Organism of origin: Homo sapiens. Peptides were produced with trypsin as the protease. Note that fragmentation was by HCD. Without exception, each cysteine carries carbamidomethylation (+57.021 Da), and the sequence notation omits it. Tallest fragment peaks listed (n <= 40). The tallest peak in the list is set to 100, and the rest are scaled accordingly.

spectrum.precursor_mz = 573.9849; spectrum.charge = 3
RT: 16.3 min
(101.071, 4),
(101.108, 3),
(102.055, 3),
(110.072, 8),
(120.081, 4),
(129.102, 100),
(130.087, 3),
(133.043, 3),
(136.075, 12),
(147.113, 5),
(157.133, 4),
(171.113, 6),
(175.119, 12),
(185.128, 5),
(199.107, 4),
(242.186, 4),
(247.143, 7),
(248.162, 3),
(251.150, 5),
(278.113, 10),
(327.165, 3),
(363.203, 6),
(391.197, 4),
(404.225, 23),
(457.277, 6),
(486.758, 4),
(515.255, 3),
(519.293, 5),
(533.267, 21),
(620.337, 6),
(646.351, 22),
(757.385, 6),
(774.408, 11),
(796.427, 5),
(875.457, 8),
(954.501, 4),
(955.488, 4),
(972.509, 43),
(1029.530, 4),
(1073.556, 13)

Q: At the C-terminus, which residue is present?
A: Arginine, written R.

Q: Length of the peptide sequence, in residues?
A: Its length is 16 residues.

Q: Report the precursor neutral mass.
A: Take the m/z, subtract 1.00728, multiply what remains by 3, and you get 1718.933 Da.

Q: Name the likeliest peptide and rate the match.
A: {"KYGGLKTPTQLEGATR": 0.99}

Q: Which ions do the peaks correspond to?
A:
y1+ +R	175.119
y4+ +GAT	404.225
y5+ +E	533.267
y6+ +L	646.351
y7+ +Q	774.408
y8+ +T	875.457
y9+ +P	972.509
y9++	486.758
y10+ +T	1073.556
y15++	796.427
b5+	519.293
y5-H2O+	515.255
y7-NH3+	757.385
y9-H2O+	954.501
y9-NH3+	955.488
a1+	101.108
int GL	171.113
int TP	199.107
int LK	242.186
int YGG	278.113
int PTQ	327.165
int YGGL	391.197
imm(Q)	101.071
imm(E)	102.055
imm(Y)	136.075

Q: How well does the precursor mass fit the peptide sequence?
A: The m/z calculates to 573.9845, so the error is +0.8 ppm.